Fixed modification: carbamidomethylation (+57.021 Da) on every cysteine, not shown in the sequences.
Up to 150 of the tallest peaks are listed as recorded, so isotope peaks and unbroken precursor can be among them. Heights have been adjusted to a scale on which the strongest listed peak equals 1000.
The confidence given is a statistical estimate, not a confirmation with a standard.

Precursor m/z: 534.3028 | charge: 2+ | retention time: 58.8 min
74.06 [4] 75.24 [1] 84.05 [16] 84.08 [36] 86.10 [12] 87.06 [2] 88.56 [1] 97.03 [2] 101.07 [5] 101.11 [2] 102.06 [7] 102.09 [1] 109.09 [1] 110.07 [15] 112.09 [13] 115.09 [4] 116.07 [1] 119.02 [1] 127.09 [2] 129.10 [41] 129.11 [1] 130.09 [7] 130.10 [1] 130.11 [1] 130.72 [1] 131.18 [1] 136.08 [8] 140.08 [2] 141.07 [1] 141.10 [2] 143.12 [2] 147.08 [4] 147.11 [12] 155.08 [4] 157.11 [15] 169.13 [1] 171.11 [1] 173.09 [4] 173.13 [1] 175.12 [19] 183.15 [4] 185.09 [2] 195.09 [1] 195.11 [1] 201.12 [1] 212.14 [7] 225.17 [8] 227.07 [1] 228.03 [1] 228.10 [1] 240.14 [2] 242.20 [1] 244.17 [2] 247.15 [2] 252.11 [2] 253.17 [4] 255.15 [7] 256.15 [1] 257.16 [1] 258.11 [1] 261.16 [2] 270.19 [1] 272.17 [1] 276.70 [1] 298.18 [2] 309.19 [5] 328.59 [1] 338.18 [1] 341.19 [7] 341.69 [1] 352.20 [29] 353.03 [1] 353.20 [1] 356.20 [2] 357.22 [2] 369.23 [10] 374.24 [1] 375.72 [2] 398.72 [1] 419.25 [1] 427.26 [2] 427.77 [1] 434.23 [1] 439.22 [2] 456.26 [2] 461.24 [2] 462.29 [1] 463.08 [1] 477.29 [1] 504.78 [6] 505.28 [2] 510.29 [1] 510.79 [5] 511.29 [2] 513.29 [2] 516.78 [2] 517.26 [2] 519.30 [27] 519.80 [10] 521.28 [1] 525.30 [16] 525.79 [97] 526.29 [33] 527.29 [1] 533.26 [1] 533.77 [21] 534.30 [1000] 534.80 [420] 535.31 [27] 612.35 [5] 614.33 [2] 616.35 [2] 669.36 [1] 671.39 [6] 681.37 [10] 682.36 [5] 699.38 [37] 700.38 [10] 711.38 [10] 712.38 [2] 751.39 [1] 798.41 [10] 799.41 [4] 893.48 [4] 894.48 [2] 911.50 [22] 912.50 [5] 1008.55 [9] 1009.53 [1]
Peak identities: 175.12 (y(1)); 272.17 (y(2)); 369.23 (y(3)); 456.26 (y(4)); 614.33 (y(6)); 711.38 (y(7)); 356.20 (y(7)^2); 798.41 (y(8)); 911.50 (y(9)); 270.19 (b(2)); 357.22 (b(3)); 612.35 (b(6)); 699.38 (b(7)); 398.72 (b(8)^2); 893.48 (b(9)); 157.11 (y(1)-18); 255.15 (y(2)-17); 352.20 (y(3)-17); 253.17 (b(2)-17); 681.37 (b(7)-18); 682.36 (b(7)-17); 341.19 (b(7)-18^2); 129.11 (a(1)); 242.20 (a(2)); 671.39 (a(7)); 525.30 (precursor-18^2); 525.79 (precursor-17^2); 534.30 (precursor^2); 173.13 (internal LS-28); 185.09 (internal SP); 195.11 (internal PP); 201.12 (internal LS); 298.18 (internal LSP); 86.10 (immonium L/I); 112.09 (immonium R-17); 256.15 (y(2)-17 13C); 341.69 (b(7)-18^2 13C); 353.20 (y(3)-17 13C); 526.29 (precursor-17^2 13C); 534.80 (precursor^2 13C); 535.31 (precursor^2 13C2); 700.38 (b(7) 13C); 712.38 (y(7) 13C); 799.41 (y(8) 13C); 894.48 (b(9) 13C); 912.50 (y(9) 13C)
Top hit: RLSPSASPPR [99%]
Modified residues: none
Molecular formula: C45H78N16O14
Bonds covered: 8 of 9
Protein: Serine/arginine repetitive matrix protein 1 (SRRM1, Q8IYB3)
Residues whose order the peaks leave open: S5-A6

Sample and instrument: Sample: Homo sapiens. The sample: material: glioblastoma cell line cells. Spectra were acquired by HCD fragmentation.